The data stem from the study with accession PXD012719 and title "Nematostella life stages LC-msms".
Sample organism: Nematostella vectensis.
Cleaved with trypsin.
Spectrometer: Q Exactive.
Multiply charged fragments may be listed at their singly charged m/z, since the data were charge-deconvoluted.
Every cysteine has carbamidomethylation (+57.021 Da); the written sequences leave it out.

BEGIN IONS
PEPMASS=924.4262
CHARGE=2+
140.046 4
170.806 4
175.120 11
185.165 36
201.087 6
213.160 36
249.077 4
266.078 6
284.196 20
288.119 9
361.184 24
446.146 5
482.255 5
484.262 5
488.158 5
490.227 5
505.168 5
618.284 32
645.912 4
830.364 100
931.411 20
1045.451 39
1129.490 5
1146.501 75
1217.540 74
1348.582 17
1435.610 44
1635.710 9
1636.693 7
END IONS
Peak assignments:
830.364  y7
1146.501  y10
1217.540  y11
1435.610  y13
1045.451  y9
213.160  b2
185.165  a2
618.284  y5
361.184  y3
931.411  y8
284.196  b3
1348.582  y12
175.120  y1
288.119  internal AES
201.087  internal AE
490.227  y4
Sequences that fit:
1) LVAESMATNTPDQEGER (near certain, 99%)
Chemical formula: C74H122N22O31S | Theoretical neutral mass: 1846.8367 Da | Bonds covered: 13 of 16 | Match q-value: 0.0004 | From protein: Uncharacterized protein (NEMVEDRAFT_v1g163219, A7RVM1) | Protein positions: 125-141 | Neutral mass: 1846.838 Da